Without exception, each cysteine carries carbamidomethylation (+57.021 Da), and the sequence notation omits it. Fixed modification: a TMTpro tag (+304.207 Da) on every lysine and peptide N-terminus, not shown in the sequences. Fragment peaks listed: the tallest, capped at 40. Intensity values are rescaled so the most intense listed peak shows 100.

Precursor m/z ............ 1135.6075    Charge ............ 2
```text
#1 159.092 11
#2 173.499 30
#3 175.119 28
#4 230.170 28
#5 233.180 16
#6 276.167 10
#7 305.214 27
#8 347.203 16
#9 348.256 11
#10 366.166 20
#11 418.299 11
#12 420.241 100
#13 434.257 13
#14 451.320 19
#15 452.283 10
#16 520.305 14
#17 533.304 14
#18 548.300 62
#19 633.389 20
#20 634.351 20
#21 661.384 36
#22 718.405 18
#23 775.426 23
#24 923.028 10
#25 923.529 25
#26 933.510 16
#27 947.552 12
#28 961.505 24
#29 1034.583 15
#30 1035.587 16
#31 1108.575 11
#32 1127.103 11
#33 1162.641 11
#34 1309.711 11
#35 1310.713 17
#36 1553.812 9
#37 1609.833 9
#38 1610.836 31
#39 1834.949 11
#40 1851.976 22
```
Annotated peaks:
y1	175.119
y2	276.167
y3	347.203
y5	533.304
y6	634.351
y9	947.552
y10	1034.583
y11	1162.641
y12	1309.711
y15	1609.833
b1	420.241
b2	548.300
b3	661.384
b4	718.405
b5	775.426
b6	961.505
b7	1108.575
a2	520.305
a3	633.389
a6	933.510
p-NH3^2	1127.103
W immonium	159.092
intact tag	305.214
y10 M+1	1035.587
y12 M+1	1310.713
Best hit: DQLGGWFQSSLLTSVATR [high, 99%]
Monoisotopic mass: 2269.2027 Da
Precursor mass error: -1.0 ppm
Matched intensity: 67%
Bonds covered: 14 of 17
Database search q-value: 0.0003
From protein: Isoleucine--tRNA ligase, mitochondrial (Iars2, A0A0G2K261)
Protein's organism: Rattus norvegicus
Precursor neutral mass: 2269.200 Da

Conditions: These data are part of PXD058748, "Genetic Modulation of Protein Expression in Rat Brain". The sample under study is from Rattus norvegicus. Experimental condition: material: whole brain. Enzyme: trypsin. Instrument: Orbitrap Fusion; fragmentation: HCD.